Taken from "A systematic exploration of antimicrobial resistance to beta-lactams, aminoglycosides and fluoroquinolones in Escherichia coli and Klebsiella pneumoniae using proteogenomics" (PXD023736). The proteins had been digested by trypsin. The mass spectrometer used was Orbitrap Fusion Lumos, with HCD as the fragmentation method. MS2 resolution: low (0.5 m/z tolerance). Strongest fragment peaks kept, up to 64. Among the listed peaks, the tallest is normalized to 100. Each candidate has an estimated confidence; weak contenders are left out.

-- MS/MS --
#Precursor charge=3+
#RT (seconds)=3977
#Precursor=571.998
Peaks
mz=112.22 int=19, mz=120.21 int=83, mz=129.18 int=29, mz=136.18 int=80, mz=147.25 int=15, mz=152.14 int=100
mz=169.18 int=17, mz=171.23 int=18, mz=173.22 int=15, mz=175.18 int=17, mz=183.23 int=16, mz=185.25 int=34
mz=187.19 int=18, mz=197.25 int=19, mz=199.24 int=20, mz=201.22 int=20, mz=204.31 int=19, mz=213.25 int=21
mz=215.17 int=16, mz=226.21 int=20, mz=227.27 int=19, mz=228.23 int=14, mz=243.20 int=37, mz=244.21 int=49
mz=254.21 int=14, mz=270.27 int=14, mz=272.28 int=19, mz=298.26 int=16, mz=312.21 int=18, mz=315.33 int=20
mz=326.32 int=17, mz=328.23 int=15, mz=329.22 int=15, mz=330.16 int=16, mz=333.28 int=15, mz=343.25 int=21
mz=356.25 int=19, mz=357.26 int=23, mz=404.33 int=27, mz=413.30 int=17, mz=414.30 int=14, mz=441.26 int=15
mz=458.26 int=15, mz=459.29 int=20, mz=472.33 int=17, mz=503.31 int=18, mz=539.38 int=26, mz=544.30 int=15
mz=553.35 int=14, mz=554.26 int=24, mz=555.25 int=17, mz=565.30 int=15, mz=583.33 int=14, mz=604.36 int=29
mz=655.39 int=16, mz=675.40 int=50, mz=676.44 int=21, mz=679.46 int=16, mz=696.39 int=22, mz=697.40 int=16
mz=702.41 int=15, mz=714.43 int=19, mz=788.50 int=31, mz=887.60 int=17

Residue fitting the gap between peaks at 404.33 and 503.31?
The gap comes to 98.98. The residue that fits is valine (V), residue mass 99.07.

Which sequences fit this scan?
NQLGSTIIVLATVAEGK [secure]

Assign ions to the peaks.
129.18 [y1-H2O]; 147.25 [y1]; 187.19 [y2-NH3]; 204.31 [y2]; 215.17 [a2]; 243.20 [b2]; 328.23 [a3]; 333.28 [y3]; 356.25 [b3]; 404.33 [y4]; 413.30 [b4]; 472.33 [a5]; 503.31 [y5]; 583.33 [b6-H2O]; 604.36 [y6]; 675.40 [y7]; 676.44 [y7 M+1]; 696.39 [b7-H2O]; 714.43 [b7]; 788.50 [y8]; 887.60 [y9]